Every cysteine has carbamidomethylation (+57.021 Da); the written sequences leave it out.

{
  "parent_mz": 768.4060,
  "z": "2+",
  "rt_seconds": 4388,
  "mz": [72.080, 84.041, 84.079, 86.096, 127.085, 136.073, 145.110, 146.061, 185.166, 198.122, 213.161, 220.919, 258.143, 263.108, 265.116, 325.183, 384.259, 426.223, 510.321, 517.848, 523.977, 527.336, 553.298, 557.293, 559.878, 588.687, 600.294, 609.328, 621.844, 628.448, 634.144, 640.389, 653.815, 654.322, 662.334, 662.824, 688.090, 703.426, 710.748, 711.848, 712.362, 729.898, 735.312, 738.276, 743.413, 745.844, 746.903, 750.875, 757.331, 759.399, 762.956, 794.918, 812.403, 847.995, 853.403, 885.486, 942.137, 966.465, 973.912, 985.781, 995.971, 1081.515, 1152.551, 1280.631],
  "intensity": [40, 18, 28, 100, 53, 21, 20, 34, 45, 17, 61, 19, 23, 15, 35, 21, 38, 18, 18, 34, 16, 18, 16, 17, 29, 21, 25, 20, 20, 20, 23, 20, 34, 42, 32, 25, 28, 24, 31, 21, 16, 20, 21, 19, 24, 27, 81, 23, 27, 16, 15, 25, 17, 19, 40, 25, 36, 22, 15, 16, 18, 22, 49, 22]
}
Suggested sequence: unidentified
Measured neutral mass: 1534.797 Da

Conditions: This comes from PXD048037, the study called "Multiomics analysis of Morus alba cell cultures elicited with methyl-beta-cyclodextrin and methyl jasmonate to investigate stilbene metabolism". The analysed material came from Morus alba. Experimental condition: material: suspension culture cells; extract: total protein, phenol extraction, tryptic digest. The peptides result from digestion with trypsin. How were the spectra acquired? On 6550 iFunnel Q-TOF LC/MS, using CID.